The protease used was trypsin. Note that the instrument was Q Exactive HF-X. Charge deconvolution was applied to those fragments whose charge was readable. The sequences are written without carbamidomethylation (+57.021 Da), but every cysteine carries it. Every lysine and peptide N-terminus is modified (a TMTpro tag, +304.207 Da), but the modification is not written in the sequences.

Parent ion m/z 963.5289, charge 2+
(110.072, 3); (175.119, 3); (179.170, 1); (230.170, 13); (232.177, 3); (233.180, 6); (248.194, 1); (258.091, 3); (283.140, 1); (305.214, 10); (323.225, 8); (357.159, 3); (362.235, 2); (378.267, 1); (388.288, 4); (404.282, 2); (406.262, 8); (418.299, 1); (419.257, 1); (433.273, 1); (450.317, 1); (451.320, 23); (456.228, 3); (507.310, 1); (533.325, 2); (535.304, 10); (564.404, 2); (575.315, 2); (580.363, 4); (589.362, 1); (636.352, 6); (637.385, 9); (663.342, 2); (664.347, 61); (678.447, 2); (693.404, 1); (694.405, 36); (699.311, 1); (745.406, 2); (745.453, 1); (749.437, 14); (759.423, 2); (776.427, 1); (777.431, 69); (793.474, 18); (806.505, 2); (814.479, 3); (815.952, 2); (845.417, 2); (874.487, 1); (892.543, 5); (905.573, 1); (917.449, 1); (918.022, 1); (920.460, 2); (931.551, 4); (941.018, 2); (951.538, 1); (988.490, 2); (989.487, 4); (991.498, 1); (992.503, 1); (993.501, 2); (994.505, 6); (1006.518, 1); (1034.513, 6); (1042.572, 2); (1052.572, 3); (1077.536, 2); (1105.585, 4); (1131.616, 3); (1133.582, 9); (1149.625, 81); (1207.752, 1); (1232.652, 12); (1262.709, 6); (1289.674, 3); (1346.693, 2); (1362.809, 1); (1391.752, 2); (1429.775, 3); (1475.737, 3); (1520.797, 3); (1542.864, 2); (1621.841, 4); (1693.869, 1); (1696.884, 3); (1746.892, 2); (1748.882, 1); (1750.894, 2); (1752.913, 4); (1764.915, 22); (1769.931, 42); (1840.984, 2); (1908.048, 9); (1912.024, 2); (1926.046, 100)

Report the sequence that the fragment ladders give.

Since the precursor at m/z 963.5289 has charge 2+, its neutral mass is 1925.043 Da.

y ladder (C-terminus first), start = water + proton (19.018):
y1 451.320: +432.302 = K(+304.21)
y2 580.363: +129.043 = E
y3 637.385: +57.022 = G
y4 694.405: +57.020 = G
y5 793.474: +99.069 = V
y6 892.543: +99.069 = V
y7 1052.572: +160.029 = C(+57.02)
y8 1149.625: +97.053 = P
y9 1262.709: +113.084 = L/I
y10 1391.752: +129.043 = E
y11 1520.797: +129.045 = E
Subtracting the last y ion from MH+: 405.25 = T with the terminal +304.21

b ladder as read from the N-terminus, with a proton (1.007) as the base:
b1 406.262: +405.255 = T with the terminal +304.21
b2 535.304: +129.042 = E
b3 664.347: +129.043 = E
b4 777.431: +113.084 = L/I
b5 874.487: +97.056 = P
b6 1034.513: +160.026 = C(+57.02)
b7 1133.582: +99.069 = V
b8 1232.652: +99.070 = V
b9 1289.674: +57.022 = G
b10 1346.693: +57.019 = G
b11 1475.737: +129.044 = E
Whole peptide (MH+, less water) minus the last b ion: 432.30 = K(+304.21)

The matched peptide is TEEIPCVVGGEK, calculated mass 1925.043 Da. The ladders do not distinguish L from I.

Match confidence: 99%
Interpreted peaks:
  258.091 internal PC
  305.214 intact tag
  357.159 internal PCV
  378.267 a1
  406.262 b1
  451.320 y1
  456.228 internal PCVV
  507.310 a2
  535.304 b2
  575.315 y8++
  580.363 y2
  636.352 a3
  637.385 y3
  664.347 b3
  694.405 y4
  749.437 a4
  759.423 b4-H2O
  777.431 b4
  793.474 y5
  874.487 b5
  892.543 y6
  1006.518 a6
  1034.513 b6
  1052.572 y7
  1105.585 a7
  1131.616 y8-H2O
  1133.582 b7
  1149.625 y8
  1232.652 b8
  1262.709 y9
  1289.674 b9
  1346.693 b10
  1391.752 y10
  1475.737 b11
  1520.797 y11
  1926.046 p